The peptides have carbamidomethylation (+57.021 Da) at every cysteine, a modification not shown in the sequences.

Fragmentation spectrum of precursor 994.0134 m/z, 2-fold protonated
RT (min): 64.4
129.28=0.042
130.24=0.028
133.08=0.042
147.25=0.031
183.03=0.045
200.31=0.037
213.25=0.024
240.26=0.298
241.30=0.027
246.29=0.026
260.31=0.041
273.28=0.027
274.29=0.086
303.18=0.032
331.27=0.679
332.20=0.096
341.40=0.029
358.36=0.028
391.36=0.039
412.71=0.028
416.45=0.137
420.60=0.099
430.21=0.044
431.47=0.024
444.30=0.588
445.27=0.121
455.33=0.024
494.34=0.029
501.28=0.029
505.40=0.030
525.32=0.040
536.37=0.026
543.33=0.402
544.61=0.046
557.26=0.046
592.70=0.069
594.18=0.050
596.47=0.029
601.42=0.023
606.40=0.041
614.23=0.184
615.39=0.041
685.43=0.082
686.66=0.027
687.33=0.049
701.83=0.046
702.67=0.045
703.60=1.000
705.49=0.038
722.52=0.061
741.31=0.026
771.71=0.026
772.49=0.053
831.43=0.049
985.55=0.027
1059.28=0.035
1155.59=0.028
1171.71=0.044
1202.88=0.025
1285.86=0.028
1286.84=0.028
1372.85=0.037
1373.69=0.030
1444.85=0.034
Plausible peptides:
#1 [Carbamyl]-ACGLVASNLNLKPGECLK 90%
PTMs: carbamylation on the N-terminus
Explained intensity: 29%
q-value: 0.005
Organism: Mus musculus
Measured neutral mass: 1986.012 Da
Fragment matches: 703.60 (y6); 420.60 (y3); 685.43 (y6-H2O or b7-NH3); 722.52 (y13++); 831.43 (y7); 1171.71 (y10); 129.28 (y1-H2O); 606.40 (y5); 260.31 (y2); 1372.85 (y12); 147.25 (y1); 1373.69 (y12 M+1); 1285.86 (y11); 1286.84 (y11 M+1)

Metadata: The study's record names Homo sapiens and Mus musculus. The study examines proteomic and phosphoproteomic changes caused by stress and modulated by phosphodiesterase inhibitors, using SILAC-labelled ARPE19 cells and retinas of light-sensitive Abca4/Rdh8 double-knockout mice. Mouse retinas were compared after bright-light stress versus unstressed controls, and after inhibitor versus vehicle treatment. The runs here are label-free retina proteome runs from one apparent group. The protease used was trypsin. MS instrument: Orbitrap Fusion Lumos | fragmentation: HCD. Fragment tolerance: 0.5 m/z.